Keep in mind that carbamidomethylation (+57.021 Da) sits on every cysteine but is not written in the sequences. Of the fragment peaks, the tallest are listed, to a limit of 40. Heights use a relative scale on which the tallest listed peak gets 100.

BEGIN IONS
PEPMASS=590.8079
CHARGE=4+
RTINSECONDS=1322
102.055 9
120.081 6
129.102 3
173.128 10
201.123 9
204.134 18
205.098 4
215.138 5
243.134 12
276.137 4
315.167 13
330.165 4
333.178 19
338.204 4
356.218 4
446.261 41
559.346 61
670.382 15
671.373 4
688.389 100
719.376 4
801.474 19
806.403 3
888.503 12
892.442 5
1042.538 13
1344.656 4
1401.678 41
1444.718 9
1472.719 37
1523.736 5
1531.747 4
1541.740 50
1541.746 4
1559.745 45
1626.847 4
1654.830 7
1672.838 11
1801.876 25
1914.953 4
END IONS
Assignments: 204.134: y2 +GK | 333.178: y3 +E | 446.261: y4 +L | 559.346: y5 +L | 688.389: y6 +E | 801.474: y7 +L | 888.503: y8 +S | 205.098: b2 +FG | 276.137: b3 +A | 719.376: b7 | 806.403: b8 +S | 1042.538: b10 +HV | 1344.656: b14 | 1401.678: b15 +G | 1472.719: b16 +A | 1559.745: b17 +S | 1672.838: b18 +L | 1801.876: b19 +E | 1914.953: b20 +L | 129.102: y1-H2O | 315.167: y3-H2O | 670.382: y6-H2O | 1541.740: b17-H2O | 1654.830: b18-H2O | 892.442: b19-H2O^2+ | 1444.718: a16 | 1531.747: a17 | 173.128: internal-LS-CO | 201.123: internal-LS | 215.138: internal-LE-CO | 243.134: internal-LE | 330.165: internal-SLE | 356.218: internal-LEL | 102.055: Imm-E | 120.081: Imm-F
Best candidate: FGASDKLSHVSTGGGASLELLEGK
Conf.: 0.99
Formula: C102H166N28O36; Intensity explained: 97%; Cleavages seen: 14 of 23; Observed mass: 2359.202 Da; Order not shown by the fragments: F1-G2, S4-L7, H9-V10, S11-G14, G23-K24

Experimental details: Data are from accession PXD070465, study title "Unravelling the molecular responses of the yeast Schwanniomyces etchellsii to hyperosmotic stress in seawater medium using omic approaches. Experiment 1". Conditions of this sample: organism: Schwanniomyces etchellsii; strain: CECT 11406; material: yeast cells. Digestion enzyme: trypsin. Measured on TripleTOF 6600+.